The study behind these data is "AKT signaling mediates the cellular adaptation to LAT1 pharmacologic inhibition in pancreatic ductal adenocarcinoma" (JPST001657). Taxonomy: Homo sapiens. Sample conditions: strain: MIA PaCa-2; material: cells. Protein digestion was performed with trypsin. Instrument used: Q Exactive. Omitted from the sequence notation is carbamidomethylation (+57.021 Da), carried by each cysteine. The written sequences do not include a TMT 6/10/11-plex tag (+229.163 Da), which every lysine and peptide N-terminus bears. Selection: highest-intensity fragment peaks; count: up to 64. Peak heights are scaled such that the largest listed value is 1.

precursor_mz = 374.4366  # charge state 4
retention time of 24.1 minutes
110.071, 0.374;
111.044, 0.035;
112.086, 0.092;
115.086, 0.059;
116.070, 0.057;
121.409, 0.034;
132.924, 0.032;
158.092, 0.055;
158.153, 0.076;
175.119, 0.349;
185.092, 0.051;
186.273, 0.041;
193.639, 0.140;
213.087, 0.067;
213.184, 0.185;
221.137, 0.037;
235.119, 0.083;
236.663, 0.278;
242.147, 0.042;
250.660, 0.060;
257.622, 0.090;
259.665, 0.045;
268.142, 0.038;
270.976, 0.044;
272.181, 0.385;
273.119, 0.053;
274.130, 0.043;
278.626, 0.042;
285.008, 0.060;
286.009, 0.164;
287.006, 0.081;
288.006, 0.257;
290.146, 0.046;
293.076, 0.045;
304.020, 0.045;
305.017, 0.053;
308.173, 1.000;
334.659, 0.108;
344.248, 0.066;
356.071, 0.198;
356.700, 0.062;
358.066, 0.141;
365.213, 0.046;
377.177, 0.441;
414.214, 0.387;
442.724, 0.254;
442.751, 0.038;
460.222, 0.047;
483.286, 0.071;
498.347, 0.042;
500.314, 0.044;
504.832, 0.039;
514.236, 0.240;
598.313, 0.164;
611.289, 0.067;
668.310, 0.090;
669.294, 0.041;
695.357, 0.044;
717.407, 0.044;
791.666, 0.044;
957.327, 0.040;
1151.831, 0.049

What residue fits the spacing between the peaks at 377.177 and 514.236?
Delta = 137.059; match: histidine (H) (residue mass 137.059).

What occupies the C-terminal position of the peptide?
Arginine (R).

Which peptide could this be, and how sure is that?
RNDPDGPHSDR (prob. 99%)

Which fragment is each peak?
308.173  b3^2
377.177  y3
414.214  b5^2
110.071  imm. H
175.119  y1
442.724  b6^2
514.236  y4
598.313  b3-17
193.639  b1^2
334.659  y6^2
112.086  imm. R-17
257.622  y4^2
668.310  y6
235.119  internal-PH
483.286  b2-17
611.289  y5
213.087  internal-DP
356.700  b4^2
250.660  b2^2
158.092  y1-17
273.119  y2-17
185.092  internal-DP-28
290.146  y2
500.314  b2
242.147  b2-17^2